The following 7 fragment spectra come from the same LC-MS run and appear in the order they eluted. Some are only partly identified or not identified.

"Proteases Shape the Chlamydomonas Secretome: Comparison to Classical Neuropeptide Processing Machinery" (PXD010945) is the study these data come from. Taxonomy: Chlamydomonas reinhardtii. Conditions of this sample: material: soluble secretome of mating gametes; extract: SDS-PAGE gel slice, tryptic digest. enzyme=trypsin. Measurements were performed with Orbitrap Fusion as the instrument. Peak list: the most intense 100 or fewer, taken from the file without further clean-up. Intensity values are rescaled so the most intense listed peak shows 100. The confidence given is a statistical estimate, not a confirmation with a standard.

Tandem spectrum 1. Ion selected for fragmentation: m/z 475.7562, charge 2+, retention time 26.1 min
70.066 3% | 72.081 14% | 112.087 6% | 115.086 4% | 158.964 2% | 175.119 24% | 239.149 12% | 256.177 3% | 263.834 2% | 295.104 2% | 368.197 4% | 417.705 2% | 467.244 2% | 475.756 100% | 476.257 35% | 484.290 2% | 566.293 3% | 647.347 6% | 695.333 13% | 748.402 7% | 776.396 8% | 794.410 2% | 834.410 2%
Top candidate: VREVYER (0.80) or something else (0.20)
Fragment annotation:
475.756  p++
476.257  p++ isotope
175.119  y1+
72.081  Imm-V
695.333  y5+
239.149  b2-NH3+
776.396  b6+
748.402  a6+
112.087  Imm-R-NH3
647.347  b5+
368.197  b3-NH3+
256.177  b2+
566.293  y4+
417.705  y6-NH3++
467.244  p-NH3++
484.290  b4+
834.410  y6-NH3+

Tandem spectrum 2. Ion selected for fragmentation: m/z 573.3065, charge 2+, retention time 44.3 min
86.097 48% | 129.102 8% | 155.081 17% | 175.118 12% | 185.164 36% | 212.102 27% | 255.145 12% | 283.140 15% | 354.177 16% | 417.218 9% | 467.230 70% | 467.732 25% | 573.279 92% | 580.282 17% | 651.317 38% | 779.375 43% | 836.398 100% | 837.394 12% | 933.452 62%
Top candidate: IVPGGAAYAGNR (0.99)
Fragment annotation:
836.398  y9+
467.230  y10++
933.452  y10+
86.097  Imm-L/I
779.375  y8+
651.317  y6+
185.164  a2+
212.102  internal-PGG
467.732  y10++ isotope
155.081  internal-PG
580.282  y5+
354.177  internal-PGGAA
283.140  internal-PGGA
837.394  y9+ isotope
175.118  y1+
417.218  y4+

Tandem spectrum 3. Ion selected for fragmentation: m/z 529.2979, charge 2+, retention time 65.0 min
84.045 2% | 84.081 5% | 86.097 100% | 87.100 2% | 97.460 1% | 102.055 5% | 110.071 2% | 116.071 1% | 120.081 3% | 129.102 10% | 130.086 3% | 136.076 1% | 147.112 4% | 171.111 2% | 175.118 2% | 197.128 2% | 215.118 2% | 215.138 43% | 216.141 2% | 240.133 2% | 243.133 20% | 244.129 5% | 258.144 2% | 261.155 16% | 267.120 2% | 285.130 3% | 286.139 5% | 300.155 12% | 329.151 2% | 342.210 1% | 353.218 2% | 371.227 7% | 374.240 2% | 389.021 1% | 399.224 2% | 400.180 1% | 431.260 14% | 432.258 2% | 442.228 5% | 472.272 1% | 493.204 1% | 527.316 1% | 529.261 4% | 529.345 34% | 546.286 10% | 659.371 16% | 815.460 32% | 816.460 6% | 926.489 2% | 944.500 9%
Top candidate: IEGVIDGINK (0.99)
Fragment annotation:
86.097  Imm-L/I
215.138  a2+
815.460  y8+
243.133  b2+
261.155  y2+
659.371  y6+
431.260  y4+
300.155  b3+
129.102  y1-H2O+
546.286  y5+
944.500  y9+
371.227  a4+
816.460  y8+ isotope
286.139  internal-EGV
84.081  Imm-K-NH3
102.055  Imm-E
244.129  y2-NH3+
147.112  y1+
130.086  y1-NH3+
399.224  b4+
87.100  Imm-L/I isotope
84.045  Imm-E-H2O
374.240  y3+
216.141  a2+ isotope
171.111  internal-GI
926.489  y9-H2O+
400.180  internal-DGIN

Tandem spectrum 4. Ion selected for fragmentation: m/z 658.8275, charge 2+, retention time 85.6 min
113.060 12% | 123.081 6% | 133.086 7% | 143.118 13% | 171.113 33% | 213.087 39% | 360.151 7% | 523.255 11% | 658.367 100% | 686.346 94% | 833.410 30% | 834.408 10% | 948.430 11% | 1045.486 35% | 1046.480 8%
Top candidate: GITPDFPADVER (0.90)
Fragment annotation:
686.346  y6+
213.087  internal-PD
1045.486  y9+
171.113  b2+
833.410  y7+
143.118  a2+
948.430  y8+
523.255  y9++
834.408  y7+ isotope
1046.480  y9+ isotope
360.151  internal-PDF

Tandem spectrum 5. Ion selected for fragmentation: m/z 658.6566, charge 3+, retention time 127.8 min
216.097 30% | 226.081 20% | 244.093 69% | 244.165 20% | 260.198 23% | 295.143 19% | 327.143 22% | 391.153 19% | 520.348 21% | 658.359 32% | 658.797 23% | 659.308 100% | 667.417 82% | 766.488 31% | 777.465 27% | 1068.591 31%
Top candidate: NEFENNSASSQVFFLLK (0.90)
Fragment annotation:
667.417  y5+
244.093  b2+
766.488  y6+
1068.591  y9+
216.097  a2+
260.198  y2+
520.348  y4+
226.081  b2-H2O+
391.153  b3+
295.143  internal-FF

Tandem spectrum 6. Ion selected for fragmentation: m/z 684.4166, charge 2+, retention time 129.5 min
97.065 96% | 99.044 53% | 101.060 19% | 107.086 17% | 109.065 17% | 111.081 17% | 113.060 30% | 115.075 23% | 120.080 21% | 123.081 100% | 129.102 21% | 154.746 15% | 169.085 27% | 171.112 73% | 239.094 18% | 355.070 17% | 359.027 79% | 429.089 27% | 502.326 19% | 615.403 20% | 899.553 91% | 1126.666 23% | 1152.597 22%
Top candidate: IGAGGIGQVLLELK (0.90)
Fragment annotation:
899.553  y8+
171.112  b2+
1126.666  y11+
129.102  y1-H2O+
615.403  y5+
502.326  y4+

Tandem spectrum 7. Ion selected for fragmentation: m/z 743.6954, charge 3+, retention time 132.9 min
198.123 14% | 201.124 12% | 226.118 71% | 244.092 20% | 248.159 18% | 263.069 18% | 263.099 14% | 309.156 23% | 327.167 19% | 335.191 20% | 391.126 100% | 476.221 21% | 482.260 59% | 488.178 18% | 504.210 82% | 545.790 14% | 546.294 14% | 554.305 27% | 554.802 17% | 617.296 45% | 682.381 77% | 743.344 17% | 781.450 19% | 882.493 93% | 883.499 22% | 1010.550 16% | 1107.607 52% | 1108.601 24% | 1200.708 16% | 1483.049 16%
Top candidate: M[Oxidation]DQLLQDFDPQTVSIFSTK (0.99)
Fragment annotation:
391.126  b3+
882.493  y8+
504.210  b4+
682.381  y6+
226.118  internal-PQ
482.260  y4+
1107.607  y10+
617.296  b5+
554.305  y10++
1108.601  y10+ isotope
309.156  internal-PQT-H2O
883.499  y8+ isotope
244.092  internal-DQ
335.191  y3+
781.450  y7+
327.167  internal-PQT
263.069  b2+
248.159  y2+
554.802  y10++ isotope
1010.550  y9+
198.123  internal-PQ-CO
545.790  y10-NH3++
546.294  y10-NH3++ isotope
201.124  internal-TV